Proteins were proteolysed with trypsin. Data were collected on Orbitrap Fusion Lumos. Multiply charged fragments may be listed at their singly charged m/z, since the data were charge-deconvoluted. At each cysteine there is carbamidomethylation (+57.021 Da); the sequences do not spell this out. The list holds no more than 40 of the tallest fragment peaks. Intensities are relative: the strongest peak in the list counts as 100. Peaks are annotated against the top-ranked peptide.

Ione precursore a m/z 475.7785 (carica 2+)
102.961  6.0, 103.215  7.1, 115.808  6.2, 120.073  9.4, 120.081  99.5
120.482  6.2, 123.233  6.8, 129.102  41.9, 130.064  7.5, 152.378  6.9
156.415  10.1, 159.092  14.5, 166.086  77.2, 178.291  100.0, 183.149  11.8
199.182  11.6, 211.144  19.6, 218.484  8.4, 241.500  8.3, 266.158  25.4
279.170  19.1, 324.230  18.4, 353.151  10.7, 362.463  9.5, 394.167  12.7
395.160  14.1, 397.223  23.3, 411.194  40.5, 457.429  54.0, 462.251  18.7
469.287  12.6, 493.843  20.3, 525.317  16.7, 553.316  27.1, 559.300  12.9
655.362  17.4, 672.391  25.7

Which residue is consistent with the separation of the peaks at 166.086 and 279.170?
Gap 113.084: leucine or isoleucine (L/I), residue mass 113.084.

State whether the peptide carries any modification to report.
Modifications to report: none.

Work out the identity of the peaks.
imm. F = 120.081, imm. W = 159.092, y1 = 166.086, y2 = 279.170, internal-PLL = 324.230, internal-WPL = 397.223, b3 = 462.251, internal-KWPL = 525.317, b4 = 559.300, b5-NH3 = 655.362, b5 = 672.391

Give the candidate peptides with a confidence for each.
{"FKWPLLF": 0.90}

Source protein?
Unconventional myosin-VIIa (MYO7A, Q13402, Homo sapiens), residues 1464 to 1470 (not unique: other genes encoding it, 1).

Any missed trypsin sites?
The count is 1, after K2.

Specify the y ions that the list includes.
y1 and y2.

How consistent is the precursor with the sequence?
Compared with the calculated m/z (475.7786), the error amounts to -0.1 ppm.